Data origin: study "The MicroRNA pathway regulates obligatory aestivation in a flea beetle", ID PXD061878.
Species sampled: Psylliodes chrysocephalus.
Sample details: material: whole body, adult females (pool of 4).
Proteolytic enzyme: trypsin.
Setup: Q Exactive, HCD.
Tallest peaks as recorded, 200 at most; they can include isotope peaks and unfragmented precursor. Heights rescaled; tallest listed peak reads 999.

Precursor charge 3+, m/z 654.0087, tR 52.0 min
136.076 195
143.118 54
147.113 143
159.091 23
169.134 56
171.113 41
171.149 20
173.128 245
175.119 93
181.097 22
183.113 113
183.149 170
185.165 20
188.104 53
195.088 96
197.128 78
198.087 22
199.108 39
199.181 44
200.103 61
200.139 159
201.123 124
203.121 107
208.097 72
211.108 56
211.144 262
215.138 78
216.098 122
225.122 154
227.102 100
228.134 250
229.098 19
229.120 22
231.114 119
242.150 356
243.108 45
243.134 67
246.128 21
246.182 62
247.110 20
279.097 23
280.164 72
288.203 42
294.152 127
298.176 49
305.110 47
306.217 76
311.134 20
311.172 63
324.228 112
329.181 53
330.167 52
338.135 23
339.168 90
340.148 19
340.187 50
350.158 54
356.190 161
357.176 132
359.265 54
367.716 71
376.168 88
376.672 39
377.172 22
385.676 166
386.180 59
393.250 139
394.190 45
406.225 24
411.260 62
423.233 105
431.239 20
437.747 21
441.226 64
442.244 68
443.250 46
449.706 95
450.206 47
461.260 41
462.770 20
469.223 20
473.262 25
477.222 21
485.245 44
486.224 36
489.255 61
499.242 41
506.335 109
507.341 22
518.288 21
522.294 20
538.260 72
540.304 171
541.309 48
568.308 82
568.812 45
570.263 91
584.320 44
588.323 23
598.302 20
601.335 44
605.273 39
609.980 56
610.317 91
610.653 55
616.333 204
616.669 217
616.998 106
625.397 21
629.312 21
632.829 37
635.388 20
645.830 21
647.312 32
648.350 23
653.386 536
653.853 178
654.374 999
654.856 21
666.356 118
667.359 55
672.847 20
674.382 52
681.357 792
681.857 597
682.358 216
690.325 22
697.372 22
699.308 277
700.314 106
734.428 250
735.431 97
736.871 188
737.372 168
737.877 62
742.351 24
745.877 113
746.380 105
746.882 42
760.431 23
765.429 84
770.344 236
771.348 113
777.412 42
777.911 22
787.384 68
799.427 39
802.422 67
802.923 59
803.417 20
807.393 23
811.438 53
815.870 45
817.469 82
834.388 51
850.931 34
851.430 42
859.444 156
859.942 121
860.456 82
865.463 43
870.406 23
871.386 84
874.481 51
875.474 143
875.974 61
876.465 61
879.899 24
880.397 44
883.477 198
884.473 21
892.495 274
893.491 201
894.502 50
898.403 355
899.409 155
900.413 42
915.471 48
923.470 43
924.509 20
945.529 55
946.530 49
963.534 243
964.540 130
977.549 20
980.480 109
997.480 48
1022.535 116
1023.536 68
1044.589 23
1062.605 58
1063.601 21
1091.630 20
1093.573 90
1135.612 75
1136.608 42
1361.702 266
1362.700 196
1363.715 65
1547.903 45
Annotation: y1 at 147.113, y2 at 246.182, y3 at 359.265, y4 at 506.335, y6 at 734.428, y6++ at 367.716, y8 at 892.495, y9 at 963.534, y10 at 1062.605, b2 at 195.088, b3 at 294.152, b4 at 441.226, b5 at 570.263, b6 at 699.308, b6++ at 350.158, b7 at 770.344, b7++ at 385.676, b8 at 898.403, b8++ at 449.706, b9 at 997.480, b9++ at 499.242, y7-H2O at 817.469, y8-H2O at 874.481, y8-NH3 at 875.474, y8-H2O++ at 437.747, y9-H2O at 945.529, y9-H2O++ at 473.262, y10-H2O at 1044.589, b8-H2O at 880.397, b12-NH3++ at 605.273, a7 at 742.351, a8 at 870.406, internal VAG at 228.134, internal VAGT at 329.181, internal QVAG at 356.190, internal PMF at 376.168, internal PMFI at 489.255, internal PMFIV at 588.323, internal PMF iso1 at 377.172, b7++ iso1 at 386.180, b8++ iso1 at 450.206, y4 iso1 at 507.341, b6 iso1 at 700.314, y6 iso1 at 735.431, b7 iso1 at 771.348, y8 iso1 at 893.491, y8 iso2 at 894.502, b8 iso1 at 899.409, b8 iso2 at 900.413, y9-H2O iso1 at 946.530, y9 iso1 at 964.540, y10 iso1 at 1063.601
Candidate: GHVFEEAQVAGTPMFIVK
Certainty: probable
Mods: none
Formula: C90H138N22O25S
Calculated mass: 1958.9924 Da
Bond coverage: 14 of 17
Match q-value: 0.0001
Source protein: Tr-type G domain-containing protein (PSYICH_LOCUS7220, A0A9P0CXX5)
Position in protein: 754-771
Observed mass: 1959.004 Da
Order not fixed by the main ion series: G1-H2, G11-T12, P13-M14